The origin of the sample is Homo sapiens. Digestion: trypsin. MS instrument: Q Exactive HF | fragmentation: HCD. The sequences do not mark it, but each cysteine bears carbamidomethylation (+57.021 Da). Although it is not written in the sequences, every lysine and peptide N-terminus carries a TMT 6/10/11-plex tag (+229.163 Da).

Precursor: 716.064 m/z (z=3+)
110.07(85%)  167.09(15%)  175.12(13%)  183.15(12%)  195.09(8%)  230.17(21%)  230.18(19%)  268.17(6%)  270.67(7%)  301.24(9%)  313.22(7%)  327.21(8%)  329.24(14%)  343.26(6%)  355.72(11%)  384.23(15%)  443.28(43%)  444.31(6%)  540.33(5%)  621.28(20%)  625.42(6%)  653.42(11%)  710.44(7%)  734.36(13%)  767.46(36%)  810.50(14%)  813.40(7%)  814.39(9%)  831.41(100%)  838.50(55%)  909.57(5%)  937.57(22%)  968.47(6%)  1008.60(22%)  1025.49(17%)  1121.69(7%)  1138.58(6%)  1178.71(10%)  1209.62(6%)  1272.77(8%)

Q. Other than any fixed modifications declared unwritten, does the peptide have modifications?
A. No, nothing to report.

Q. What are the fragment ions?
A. y1 (175.12), y6 (621.28), y7 (734.36), y8 (831.41), y9 (968.47), y10 (1025.49), y11 (1138.58), y12 (1209.62), b1 (329.24), b2 (443.28), b3 (540.33), b4 (653.42), b5 (710.44), b6 (767.46), b7 (838.50), b8 (937.57), b9 (1008.60), b10 (1121.69), b11 (1178.71), y8-H2O (813.40), y8-NH3 (814.39), a1 (301.24), a4 (625.42), a7 (810.50), a8 (909.57), internal GH-CO (167.09), internal GH (195.09), internal PLG (268.17), immonium H (110.07), intact tag (230.17)

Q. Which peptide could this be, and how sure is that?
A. VNPLGGAVALGHPLGCTGAR
P(correct): 0.99

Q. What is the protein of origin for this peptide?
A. 3-ketoacyl-CoA thiolase, peroxisomal (ACAA1, P09110), residues 366 to 385.